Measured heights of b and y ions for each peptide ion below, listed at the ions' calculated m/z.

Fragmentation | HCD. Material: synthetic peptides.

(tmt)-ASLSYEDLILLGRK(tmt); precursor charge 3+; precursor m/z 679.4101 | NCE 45
266.692(10) = y2^2
295.203(20) = y3^2
301.207(300) = b1
351.745(30) = y4^2
376.276(380) = y1
388.239(360) = b2
408.287(40) = y5^2
464.829(30) = y6^2
501.323(290) = b3
521.371(210) = y7^2
532.377(10) = y2
578.884(30) = y8^2
588.355(509) = b4
702.482(110) = y4
724.937(20) = y10^2
751.419(220) = b5
768.453(40) = y11^2
815.566(160) = y5
824.995(20) = y12^2
830.977(10) = b13^2
868.511(20) = y13^2
880.461(130) = b6
995.488(999) = b7
1041.735(150) = y7
1108.572(200) = b8
1156.761(80) = y8
1221.656(50) = b9
1285.804(70) = y9
1334.740(10) = b10
1448.867(50) = y10
1535.899(60) = y11

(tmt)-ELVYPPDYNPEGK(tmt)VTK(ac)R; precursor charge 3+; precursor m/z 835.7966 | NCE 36
175.119(160) = y1
345.224(40) = y2
359.213(450) = b1
446.272(50) = y3
472.297(629) = b2
480.314(130) = y6^2
545.341(40) = y4
571.365(999) = b3
593.361(270) = y8^2
650.383(80) = y9^2
731.914(290) = y10^2
734.429(739) = b4
789.428(30) = y11^2
837.954(160) = y12^2
886.481(400) = y13^2
959.620(110) = y6
968.012(60) = y14^2
1043.561(90) = b7
1185.715(230) = y8
1299.758(40) = y9
1462.822(40) = y10
1674.901(30) = y12

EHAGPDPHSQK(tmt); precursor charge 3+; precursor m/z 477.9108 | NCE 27
267.109(120) = b2
338.146(80) = b3
364.716(90) = y4^2
376.276(30) = y1
413.243(999) = y5^2
504.334(30) = y2
547.793(60) = y8^2
583.312(180) = y9^2
591.366(130) = y3
607.247(210) = b6

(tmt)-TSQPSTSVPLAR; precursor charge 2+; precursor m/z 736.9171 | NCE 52
175.119(999) = y1
246.156(170) = y2
331.218(549) = b1
359.240(40) = y3
418.250(539) = b2
456.293(360) = y4
528.296(130) = y10^2
546.308(899) = b3
555.361(60) = y5
642.393(50) = y6
643.361(30) = b4
730.393(120) = b5
743.441(40) = y7
831.441(90) = b6
918.473(70) = b7
927.526(70) = y9

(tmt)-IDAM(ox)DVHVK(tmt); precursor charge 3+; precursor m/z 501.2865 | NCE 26
306.705(679) = y3^2
343.254(20) = b1
356.239(999) = y4^2
376.276(430) = y1
413.753(40) = y5^2
458.281(110) = b2
475.344(699) = y2
487.271(10) = y6^2
514.258(579) = b7^2
522.789(120) = y7^2
529.318(40) = b3
563.792(190) = b8^2
580.303(20) = y8^2
612.403(330) = y3
676.354(50) = b4
791.381(669) = b5
890.449(280) = b6